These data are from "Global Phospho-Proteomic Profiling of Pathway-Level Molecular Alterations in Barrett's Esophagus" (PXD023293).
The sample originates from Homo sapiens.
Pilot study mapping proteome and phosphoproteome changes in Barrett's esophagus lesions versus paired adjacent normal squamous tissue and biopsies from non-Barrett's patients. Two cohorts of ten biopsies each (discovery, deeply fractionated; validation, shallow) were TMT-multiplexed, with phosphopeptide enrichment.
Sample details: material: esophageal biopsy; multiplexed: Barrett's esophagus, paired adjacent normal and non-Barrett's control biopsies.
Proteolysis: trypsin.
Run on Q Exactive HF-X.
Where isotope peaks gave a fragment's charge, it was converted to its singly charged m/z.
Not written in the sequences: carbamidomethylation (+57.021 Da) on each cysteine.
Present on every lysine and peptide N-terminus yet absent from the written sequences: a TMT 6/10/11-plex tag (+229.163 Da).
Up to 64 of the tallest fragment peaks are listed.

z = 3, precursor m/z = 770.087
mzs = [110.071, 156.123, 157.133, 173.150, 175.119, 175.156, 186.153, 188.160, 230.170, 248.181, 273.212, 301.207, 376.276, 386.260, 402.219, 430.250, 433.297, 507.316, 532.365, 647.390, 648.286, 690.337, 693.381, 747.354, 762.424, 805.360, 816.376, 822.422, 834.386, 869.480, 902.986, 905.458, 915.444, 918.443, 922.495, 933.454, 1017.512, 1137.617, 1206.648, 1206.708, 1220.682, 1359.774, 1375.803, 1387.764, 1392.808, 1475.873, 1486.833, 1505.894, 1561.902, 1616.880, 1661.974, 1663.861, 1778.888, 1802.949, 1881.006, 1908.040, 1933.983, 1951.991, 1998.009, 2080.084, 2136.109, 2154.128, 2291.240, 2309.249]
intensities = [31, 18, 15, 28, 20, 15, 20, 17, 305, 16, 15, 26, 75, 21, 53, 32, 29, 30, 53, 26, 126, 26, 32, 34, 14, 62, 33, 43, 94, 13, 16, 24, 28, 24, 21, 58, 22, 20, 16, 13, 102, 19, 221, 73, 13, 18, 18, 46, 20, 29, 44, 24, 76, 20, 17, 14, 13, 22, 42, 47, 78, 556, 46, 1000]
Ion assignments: 376.276 = y1 +K; 507.316 = y2 +M; 693.381 = y4 +GE; 822.422 = y5 +E; 1375.803 = y8 +PKV; 1561.902 = y10 +SV; 402.219 = b2 +GD; 648.286 = b4 +MD; 747.354 = b5 +V; 834.386 = b6 +S; 933.454 = b7 +V; 1387.764 = b9 +PK; 1486.833 = b10 +V; 816.376 = b6-H2O; 915.444 = b7-H2O; 905.458 = a7; 1359.774 = a9; 230.170 = intact tag
Potential peptides:
1) GDMDVSVPKVEGEMK 99%
Molecular formula: C91[13C]12H173N20[15N]3O31S2 | Monoisotopic mass: 2307.2423 Da | Bonds covered: 10 of 14 | Organism: Homo sapiens | Observed mass: 2307.239 Da | Order taken from the database: G1-D2, M3-D4, P8-K9, G12-E13